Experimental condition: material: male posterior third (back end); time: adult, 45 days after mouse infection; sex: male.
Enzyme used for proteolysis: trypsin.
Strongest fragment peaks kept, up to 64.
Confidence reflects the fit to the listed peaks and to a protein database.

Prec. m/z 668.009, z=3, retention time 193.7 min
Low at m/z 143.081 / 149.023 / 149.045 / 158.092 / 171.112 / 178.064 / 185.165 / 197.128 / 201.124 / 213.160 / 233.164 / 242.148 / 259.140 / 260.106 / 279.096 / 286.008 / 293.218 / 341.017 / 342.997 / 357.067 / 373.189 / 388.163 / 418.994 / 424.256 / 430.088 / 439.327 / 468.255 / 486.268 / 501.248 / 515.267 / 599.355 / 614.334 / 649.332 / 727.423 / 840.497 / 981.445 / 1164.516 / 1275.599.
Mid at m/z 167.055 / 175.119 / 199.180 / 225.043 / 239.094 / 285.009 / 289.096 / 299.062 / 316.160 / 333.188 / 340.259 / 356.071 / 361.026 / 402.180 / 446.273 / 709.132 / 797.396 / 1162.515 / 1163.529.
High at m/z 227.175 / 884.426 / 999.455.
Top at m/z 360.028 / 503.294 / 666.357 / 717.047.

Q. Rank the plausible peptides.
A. {"LLLVC(+57.02)QLYDSMYGLGTR": "99%"}

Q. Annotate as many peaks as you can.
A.
y1-NH3 158.092
internal-GL 171.112
y1 175.119
internal-LV-CO 185.165
a2 199.180
internal-LV 213.160
b2 227.175
internal-QL 242.148
y2-NH3 259.140
internal-VC(+57.02) 260.106
internal-YD 279.096
internal-C(+57.02)Q 289.096
y3-NH3 316.160
y3 333.188
b3 340.259
internal-LVC(+57.02) 373.189
internal-VC(+57.02)Q 388.163
internal-C(+57.02)QL 402.180
b4 439.327
y4 446.273
y5-NH3 486.268
internal-LVC(+57.02)Q 501.248
y5 503.294
b5 599.355
y6-NH3 649.332
y6 666.357
b6 727.423
y7 797.396
b7 840.497
y8 884.426
y9-H2O 981.445
y9 999.455
y10 1162.515
y11 1275.599

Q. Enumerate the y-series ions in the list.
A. y1, y3, y4, y5, y6, y7, y8, y9, y10 and y11.